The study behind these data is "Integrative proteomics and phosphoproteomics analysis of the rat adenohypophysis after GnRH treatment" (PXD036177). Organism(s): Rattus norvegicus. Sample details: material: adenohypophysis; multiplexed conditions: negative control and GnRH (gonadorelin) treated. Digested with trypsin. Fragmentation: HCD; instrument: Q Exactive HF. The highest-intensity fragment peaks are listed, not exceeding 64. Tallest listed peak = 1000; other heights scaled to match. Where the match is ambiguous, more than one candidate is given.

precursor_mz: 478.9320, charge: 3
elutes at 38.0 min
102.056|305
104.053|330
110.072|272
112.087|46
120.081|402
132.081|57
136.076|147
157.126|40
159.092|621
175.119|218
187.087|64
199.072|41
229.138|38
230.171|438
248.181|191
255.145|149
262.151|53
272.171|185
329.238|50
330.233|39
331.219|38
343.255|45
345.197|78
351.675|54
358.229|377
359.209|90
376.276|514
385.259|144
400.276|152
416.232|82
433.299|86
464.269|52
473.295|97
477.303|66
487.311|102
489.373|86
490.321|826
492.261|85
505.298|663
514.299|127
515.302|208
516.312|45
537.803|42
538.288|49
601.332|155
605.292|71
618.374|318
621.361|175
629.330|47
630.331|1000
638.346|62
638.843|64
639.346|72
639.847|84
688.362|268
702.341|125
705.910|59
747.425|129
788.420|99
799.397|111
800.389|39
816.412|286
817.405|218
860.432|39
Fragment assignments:
102.056 E immonium
112.087 R-NH3 immonium
120.081 F immonium
175.119 y1
230.171 whole tag
255.145 y2-NH3
272.171 y2
330.233 a1
358.229 b1
385.259 y3
477.303 a2
505.298 b2
514.299 y4
601.332 y5
688.362 y6
747.425 b4
799.397 y7-H2O
817.405 y7
Best candidate: (tmt)-QFLESSELPR
Est. probability: 99%
Mods: a TMT 6/10/11-plex tag on the N-terminus
Precursor mass error: +1.7 ppm
Measured neutral mass: 1433.774 Da